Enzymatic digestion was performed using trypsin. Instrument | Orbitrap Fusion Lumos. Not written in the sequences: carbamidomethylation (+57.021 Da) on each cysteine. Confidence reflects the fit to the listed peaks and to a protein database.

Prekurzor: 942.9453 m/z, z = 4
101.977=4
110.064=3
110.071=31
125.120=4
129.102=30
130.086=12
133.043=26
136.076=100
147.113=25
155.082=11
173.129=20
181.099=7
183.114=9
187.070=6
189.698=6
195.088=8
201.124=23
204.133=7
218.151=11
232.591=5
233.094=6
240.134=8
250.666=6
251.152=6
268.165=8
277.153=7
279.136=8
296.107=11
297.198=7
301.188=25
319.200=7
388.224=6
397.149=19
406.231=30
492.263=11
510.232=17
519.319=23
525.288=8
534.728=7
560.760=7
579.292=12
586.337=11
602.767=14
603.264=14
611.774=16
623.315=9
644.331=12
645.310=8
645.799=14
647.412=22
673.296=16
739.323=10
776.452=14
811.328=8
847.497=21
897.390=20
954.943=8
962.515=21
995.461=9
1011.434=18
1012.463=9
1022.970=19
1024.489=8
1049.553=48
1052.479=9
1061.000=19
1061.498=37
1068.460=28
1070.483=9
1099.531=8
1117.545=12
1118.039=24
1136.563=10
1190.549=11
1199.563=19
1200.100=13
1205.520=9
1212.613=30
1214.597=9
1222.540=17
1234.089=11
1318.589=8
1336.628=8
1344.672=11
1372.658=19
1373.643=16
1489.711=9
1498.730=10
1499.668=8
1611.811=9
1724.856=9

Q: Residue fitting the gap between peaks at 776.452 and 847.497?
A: Observed difference: 71.045. Matching residue: alanine (A). Residue mass: 71.037.

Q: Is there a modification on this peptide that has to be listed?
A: None.

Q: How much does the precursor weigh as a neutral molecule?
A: Taking the proton mass 1.00728 off the m/z and then multiplying by 4 gives 3767.752 Da.

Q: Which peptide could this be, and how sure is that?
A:
1) SLGPHSCSANGPGLYLIHGSDLYCYSDAEKLSTAK	0.99

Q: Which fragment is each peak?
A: 110.07 imm(H); 129.10 y1-H2O; 130.09 y1-NH3; 133.04 imm(C(cam)); 136.08 imm(Y); 147.11 y1; 155.08 int GP; 173.13 a2; 183.11 b2-H2O; 187.07 int DA; 195.09 int HG; 201.12 b2; 218.15 y2; 240.13 b3-H2O; 251.15 y5-H2O 2+; 268.17 int LGP; 301.19 y3-H2O; 319.20 y3; 388.22 y4-H2O; 397.15 int HGSD; 406.23 y4; 492.26 b5; 519.32 y5; 525.29 y10 2+; 534.73 b11 2+; 579.29 b6; 602.77 b13-H2O 2+; 603.26 b13-NH3 2+; 611.77 b13 2+; 647.41 y6; 739.32 b7; 776.45 y7; 847.50 y8; 897.39 b9; 962.52 y9; 1011.43 b10; 1022.97 y18 2+; 1049.55 y10; 1052.48 b21-NH3 2+; 1061.00 b21 2+; 1061.50 b21 2+ isotope; 1068.46 b11; 1117.55 b22 2+; 1118.04 b22 2+ isotope; 1190.55 b23-NH3 2+; 1205.52 b13-NH3; 1212.61 y11; 1222.54 b13; 1318.59 b14-NH3; 1372.66 y12; 1724.86 b17

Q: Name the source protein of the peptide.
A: Hemopexin (HPX, A0A6J2C3G1), residues 413 to 447.